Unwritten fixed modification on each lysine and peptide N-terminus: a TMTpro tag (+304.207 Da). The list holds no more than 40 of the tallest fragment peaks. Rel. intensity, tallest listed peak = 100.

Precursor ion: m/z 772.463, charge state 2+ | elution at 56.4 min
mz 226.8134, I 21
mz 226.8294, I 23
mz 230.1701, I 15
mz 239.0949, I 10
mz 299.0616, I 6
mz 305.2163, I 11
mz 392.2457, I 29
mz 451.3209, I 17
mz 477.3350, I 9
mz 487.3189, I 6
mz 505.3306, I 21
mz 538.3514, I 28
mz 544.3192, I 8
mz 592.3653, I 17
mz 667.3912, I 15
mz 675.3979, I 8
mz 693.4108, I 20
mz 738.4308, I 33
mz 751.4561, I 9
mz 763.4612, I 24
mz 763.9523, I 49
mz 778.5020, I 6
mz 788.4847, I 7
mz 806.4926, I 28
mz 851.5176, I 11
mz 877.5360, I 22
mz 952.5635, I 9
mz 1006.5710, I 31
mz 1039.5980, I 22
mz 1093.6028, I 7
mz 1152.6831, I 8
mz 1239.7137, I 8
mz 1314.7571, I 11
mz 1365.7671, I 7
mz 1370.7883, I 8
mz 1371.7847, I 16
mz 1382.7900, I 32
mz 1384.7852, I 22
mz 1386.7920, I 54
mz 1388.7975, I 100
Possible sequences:
1. SISTIAESK (confidence 99%)
Mods: only the fixed ones
Monoisotopic mass: 1542.9114 Da
Backbone bonds with an ion: 8 of 8
Marked peaks:
451.3209 → y(1)+
538.3514 → y(2)+
667.3912 → y(3)+
738.4308 → y(4)+
851.5176 → y(5)+
952.5635 → y(6)+
1039.5980 → y(7)+
1152.6831 → y(8)+
392.2457 → b(1)+
505.3306 → b(2)+
592.3653 → b(3)+
693.4108 → b(4)+
806.4926 → b(5)+
877.5360 → b(6)+
1006.5710 → b(7)+
1093.6028 → b(8)+
487.3189 → b(2)-H2O+
675.3979 → b(4)-H2O+
788.4847 → b(5)-H2O+
477.3350 → a(2)+
778.5020 → a(5)+
763.4612 → precursor-H2O++
763.9523 → precursor-NH3++
305.2163 → intact tag

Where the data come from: The protease used was trypsin. Mass spectrometer used: Orbitrap Fusion Lumos.